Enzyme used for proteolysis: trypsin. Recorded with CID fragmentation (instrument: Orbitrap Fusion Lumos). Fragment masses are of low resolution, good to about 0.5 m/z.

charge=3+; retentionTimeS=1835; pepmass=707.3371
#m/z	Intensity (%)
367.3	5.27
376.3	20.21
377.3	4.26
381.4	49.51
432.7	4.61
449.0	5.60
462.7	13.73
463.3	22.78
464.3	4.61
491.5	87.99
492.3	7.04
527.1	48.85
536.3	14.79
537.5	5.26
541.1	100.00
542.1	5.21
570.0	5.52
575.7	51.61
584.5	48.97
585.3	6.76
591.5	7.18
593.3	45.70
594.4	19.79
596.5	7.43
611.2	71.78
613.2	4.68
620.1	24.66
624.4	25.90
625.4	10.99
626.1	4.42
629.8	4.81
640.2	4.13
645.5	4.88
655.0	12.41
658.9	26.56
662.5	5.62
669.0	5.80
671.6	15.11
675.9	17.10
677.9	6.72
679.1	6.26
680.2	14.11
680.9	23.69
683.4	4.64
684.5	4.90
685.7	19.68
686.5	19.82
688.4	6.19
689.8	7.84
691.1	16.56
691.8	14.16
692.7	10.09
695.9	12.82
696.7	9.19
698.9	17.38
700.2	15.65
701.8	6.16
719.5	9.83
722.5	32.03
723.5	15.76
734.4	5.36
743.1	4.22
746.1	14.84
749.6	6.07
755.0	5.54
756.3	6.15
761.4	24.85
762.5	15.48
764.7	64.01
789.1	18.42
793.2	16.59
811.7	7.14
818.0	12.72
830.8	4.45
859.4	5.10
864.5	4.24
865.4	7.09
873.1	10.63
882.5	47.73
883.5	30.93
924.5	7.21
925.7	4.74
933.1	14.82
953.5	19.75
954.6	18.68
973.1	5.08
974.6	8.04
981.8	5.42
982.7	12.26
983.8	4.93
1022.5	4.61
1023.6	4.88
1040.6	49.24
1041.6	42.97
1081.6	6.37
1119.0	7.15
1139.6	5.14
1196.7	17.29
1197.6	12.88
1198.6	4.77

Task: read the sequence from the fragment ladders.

The neutral mass is 2118.989 Da for the 3+ precursor at m/z 707.3371.

The y-ion series, read from the C-terminus, with a start of 19.018 (water plus a proton):
y2 536.3: +517.3 = a mass that would fit C(+57.02) + K(+229.16)
y3 593.3: +57.0 = G
y4 722.5: +129.2 = E
y5 882.5: +160.0 = C(+57.02)
y6 953.5: +71.0 = A
y7 1040.6: +87.1 = S
y8 1139.6: +99.0 = V
y9 1196.7: +57.1 = G
Last y ion to MH+: 923.3 = a gap (residues unknown)

b-ion series, N-terminus onward, starting at 1.007 (a proton):
b? 624.4: +623.4 = a gap (residues unknown)
b? 761.4: +137.0 = H
b? 924.5: +163.1 = Y

Together the steps give [gap 623.4]HYGVSAC(cam)EG[gap 517.3], with each open stretch written as its mass.

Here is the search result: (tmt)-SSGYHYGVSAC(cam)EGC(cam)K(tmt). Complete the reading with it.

623.4: (tmt)-SSGY, 623.312 by calculation
517.3: C(cam)K(tmt), 517.289 by calculation
Its calculated mass is 2118.987 Da, and the precursor gives 2118.989.

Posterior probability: 99%
Marked peaks:
mz,ion
536.3,y2
593.3,y3
722.5,y4
882.5,y5
953.5,y6
1040.6,y7
1139.6,y8
1196.7,y9
624.4,b4
761.4,b5
381.4,b5(2+)
924.5,b6
462.7,b6(2+)
491.5,b7(2+)
541.1,b8(2+)
584.5,b9(2+)
620.1,b10(2+)
700.2,b11(2+)
764.7,b12(2+)
793.2,b13(2+)
873.1,b14(2+)
691.1,b11-H2O(2+)
376.3,y1 or a2
537.5,y2 13C
594.4,y3 13C
625.4,b4 13C
723.5,y4 13C
762.5,b5 13C
883.5,y5 13C
925.7,b6 13C
1197.6,y9 13C